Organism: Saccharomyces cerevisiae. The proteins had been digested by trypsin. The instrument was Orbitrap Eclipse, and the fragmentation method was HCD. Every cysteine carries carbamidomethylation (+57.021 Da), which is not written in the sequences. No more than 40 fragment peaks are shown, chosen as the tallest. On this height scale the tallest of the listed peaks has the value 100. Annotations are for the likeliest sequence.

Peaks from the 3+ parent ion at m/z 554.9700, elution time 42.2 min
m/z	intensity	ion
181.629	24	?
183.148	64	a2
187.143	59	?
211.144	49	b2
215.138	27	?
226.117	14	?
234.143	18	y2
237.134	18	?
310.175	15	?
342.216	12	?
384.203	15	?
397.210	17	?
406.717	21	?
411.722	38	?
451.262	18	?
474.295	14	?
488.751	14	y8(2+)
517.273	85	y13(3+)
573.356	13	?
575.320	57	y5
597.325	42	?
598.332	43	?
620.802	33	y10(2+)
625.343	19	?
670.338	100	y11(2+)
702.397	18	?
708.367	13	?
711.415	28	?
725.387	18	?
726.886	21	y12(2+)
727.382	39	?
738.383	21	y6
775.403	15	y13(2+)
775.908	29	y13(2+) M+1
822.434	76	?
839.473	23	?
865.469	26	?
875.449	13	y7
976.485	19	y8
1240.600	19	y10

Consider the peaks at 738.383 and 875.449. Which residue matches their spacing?
The residue matching the gap of 137.066 is histidine (H), residue mass 137.059.

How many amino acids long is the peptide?
14 amino acid residues.

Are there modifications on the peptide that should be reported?
The answer is no.

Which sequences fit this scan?
IPIVTYTHYPIMSK - 99%
Another precursor seems to contribute: TIVHFLQPQSISYK/3 at m/z 554.30, with b2 215.14, y2 310.18, y3 397.21, b4 451.26, y5 597.33, b5 598.33, b6 711.42, y7 822.43, b7 839.47